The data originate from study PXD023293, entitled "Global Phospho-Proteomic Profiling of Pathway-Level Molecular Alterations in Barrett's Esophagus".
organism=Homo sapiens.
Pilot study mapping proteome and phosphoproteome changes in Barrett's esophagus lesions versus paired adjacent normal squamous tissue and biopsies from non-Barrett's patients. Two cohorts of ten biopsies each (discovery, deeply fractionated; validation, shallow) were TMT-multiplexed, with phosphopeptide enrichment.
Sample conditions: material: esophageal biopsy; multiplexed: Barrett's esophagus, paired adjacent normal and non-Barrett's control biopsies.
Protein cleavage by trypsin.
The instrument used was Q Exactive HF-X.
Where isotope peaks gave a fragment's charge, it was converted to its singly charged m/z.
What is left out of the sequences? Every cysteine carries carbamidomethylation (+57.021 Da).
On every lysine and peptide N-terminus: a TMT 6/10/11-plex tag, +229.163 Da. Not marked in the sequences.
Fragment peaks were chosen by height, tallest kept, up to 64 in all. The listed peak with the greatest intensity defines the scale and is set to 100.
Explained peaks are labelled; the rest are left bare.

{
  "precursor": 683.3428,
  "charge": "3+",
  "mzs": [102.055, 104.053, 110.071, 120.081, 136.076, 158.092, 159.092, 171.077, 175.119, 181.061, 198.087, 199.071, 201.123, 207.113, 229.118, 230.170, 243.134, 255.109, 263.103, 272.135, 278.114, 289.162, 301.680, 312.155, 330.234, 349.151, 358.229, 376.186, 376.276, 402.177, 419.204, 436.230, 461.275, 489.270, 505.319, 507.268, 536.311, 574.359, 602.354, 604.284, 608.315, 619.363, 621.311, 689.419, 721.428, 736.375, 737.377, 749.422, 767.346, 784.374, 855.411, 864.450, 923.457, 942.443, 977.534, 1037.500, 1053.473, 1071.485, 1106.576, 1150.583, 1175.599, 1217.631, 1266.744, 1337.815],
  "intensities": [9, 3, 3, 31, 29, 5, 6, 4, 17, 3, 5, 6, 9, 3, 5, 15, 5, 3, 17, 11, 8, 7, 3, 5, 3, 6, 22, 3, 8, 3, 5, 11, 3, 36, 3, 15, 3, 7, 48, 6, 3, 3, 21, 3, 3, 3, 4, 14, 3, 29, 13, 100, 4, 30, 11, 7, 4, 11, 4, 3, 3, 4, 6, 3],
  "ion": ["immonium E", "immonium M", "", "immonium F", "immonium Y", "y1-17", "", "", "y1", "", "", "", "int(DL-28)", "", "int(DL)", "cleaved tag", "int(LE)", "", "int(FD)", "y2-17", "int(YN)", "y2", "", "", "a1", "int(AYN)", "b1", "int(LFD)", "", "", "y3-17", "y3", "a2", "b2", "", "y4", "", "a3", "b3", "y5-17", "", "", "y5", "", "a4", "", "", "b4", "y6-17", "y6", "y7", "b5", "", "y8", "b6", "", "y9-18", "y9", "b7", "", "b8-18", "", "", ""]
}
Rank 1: QMLFDLESAYNAFNR (almost certain)
Modified residues: only the fixed ones; Chemical formula: C89[13C]4H139N22[15N]O27S; Calculated monoisotopic mass: 2047.0036 Da; Mass error: +1.4 ppm; Matched intensity: 85%; Protein's organism: Homo sapiens; Order taken from the database: none